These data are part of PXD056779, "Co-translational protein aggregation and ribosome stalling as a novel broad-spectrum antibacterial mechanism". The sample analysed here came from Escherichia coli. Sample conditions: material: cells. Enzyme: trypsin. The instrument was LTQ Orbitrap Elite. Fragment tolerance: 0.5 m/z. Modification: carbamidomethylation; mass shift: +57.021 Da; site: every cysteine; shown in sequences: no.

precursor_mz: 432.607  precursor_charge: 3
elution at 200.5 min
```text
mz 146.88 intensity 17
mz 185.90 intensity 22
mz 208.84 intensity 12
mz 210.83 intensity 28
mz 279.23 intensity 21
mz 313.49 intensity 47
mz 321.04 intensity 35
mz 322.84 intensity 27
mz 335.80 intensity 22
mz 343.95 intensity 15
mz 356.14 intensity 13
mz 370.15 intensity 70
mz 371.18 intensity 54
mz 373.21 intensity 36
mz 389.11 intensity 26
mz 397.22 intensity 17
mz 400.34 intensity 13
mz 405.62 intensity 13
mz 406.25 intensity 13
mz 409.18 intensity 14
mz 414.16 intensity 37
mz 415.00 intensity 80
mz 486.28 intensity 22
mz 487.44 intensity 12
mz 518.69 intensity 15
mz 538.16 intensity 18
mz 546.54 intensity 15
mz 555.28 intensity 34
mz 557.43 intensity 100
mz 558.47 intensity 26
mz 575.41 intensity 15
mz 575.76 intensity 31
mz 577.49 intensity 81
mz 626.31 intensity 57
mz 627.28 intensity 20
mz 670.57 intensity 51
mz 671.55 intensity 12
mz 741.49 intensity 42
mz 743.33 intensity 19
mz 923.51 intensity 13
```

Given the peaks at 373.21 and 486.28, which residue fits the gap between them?
The spacing of 113.07 matches leucine or isoleucine (L/I), whose residue mass is 113.08.

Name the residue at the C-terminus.
Residue: lysine (K).

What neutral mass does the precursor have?
1294.799 Da, which is the difference m/z − 1.00728 multiplied by 3.

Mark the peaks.
  557.43 y5
  577.49 y12^2
  370.15 b5 or b9^2
  626.31 b8
  670.57 y6
  313.49 b8^2
  741.49 y7
  373.21 y3
  555.28 b7
  575.76 b13^2
  558.47 y5 M+1
  486.28 y4
  335.80 y6^2
  279.23 y5^2
  627.28 b8 M+1
  518.69 b12^2
  409.18 b6-H2O
  405.62 b10^2
  356.14 y3-NH3
  923.51 b11
  671.55 y6 M+1

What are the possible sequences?
AAGGIGQALALLLK
Reliability: 99%

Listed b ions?
b7, b8, b10, b11, b12 and b13.

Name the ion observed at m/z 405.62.
What appears at m/z 405.62 is b10^2, namely the first 10 residues (AAGGIGQALA), charge 2+.

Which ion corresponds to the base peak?
The annotation at m/z 557.43 is y5, which stands for the last 5 residues (ALLLK), charge 1+.

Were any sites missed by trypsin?
It has none.